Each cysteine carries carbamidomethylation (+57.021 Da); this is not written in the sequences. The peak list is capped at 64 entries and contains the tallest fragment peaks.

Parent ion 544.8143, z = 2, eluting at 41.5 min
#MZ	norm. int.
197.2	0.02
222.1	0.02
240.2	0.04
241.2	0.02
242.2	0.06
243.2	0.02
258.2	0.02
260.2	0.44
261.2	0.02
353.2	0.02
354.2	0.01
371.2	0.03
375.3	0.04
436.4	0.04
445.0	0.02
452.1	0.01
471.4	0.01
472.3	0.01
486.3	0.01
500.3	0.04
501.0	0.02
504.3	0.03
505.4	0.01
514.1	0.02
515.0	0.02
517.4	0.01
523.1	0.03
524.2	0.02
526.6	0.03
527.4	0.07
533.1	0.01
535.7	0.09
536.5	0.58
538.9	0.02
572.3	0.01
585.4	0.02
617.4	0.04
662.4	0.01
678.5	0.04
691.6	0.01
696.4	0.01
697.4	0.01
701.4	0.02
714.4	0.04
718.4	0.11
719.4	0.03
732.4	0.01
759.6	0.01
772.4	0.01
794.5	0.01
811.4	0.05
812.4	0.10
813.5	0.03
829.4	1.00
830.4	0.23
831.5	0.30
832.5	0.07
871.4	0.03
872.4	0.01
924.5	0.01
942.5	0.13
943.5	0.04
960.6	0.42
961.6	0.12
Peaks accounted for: b2-H2O at 240.2, y2-H2O at 242.2, y2 at 260.2, b3 at 371.2, y3 at 375.3, y4 at 504.3, y4+i at 505.4, prec-H2O^2 at 535.7, b5 at 585.4, y5 at 617.4, b6 at 714.4, y6 at 718.4, y6+i at 719.4, b7-H2O at 811.4, b7-NH3 at 812.4, b7 at 829.4, b7+i at 830.4, y7 at 831.5, y7+i at 832.5, b8 at 942.5, y8 at 960.6, y8+i at 961.6
Candidates, best first:
1. KELTLEDLK [99%]
Error: +1.4 ppm
Bond coverage: 8 of 8
Protein match: Monocyte differentiation antigen CD14 (CD14, P08571)
Residues: 119-127
Neutral mass: 1087.614 Da
Order not fixed by the main ion series: none

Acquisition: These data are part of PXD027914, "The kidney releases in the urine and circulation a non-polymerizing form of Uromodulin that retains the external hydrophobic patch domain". The sample was obtained from Homo sapiens. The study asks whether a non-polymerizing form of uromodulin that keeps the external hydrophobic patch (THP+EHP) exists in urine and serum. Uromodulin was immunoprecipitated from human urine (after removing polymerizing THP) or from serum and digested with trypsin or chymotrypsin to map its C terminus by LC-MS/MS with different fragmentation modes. Experimental condition: method: Orbitrap Fusion Lumos, trypsin digest, CID. Protease used: trypsin. Method used for fragmentation: CID. Expect fragment mass errors of up to 0.5 m/z.